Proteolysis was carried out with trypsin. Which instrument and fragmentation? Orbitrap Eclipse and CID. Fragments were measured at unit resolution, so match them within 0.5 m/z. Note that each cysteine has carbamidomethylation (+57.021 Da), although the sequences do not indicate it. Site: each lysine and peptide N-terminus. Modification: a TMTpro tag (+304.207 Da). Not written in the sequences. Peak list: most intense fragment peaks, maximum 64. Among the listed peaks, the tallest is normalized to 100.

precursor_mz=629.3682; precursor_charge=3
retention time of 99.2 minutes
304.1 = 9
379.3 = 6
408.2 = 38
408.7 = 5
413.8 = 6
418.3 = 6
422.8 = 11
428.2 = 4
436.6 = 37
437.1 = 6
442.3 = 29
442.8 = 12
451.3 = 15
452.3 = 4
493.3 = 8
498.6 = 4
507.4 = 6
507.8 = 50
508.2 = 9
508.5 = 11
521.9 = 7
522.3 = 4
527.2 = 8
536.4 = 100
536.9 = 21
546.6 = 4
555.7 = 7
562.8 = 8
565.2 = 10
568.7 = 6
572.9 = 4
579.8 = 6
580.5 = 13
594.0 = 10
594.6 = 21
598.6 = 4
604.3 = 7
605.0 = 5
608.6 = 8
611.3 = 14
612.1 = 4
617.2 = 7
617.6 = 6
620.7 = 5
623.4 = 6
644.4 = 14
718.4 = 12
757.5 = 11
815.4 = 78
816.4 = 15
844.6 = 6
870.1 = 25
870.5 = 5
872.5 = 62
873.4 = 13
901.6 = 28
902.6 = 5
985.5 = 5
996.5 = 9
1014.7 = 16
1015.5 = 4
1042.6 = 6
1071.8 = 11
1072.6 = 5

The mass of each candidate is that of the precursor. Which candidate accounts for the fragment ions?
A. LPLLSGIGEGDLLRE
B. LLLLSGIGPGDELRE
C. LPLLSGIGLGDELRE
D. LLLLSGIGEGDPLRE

Choice B (LLLLSGIGPGDELRE). Matching the b and y ions to the spectrum gives 4 for A, 20 for B, 6 for C and 18 for D.

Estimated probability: 99%
Identified fragments:
b8++	536.4
y7	815.4
y8	872.5
b7++	507.8
y7++	408.2
y8++	436.6
b6	901.6
b14++	870.1
b7	1014.7
y7 isotope	816.4
b3 or y5-NH3	644.4
y8 isotope	873.4
y6	718.4
b8	1071.8
b5++	422.8
b4	757.5
y11++	565.2
y2	304.1
y9++	493.3
y10++	521.9
b5	844.6
y10	1042.6
b1	418.3
b8 isotope	1072.6
b6 isotope	902.6
y9	985.5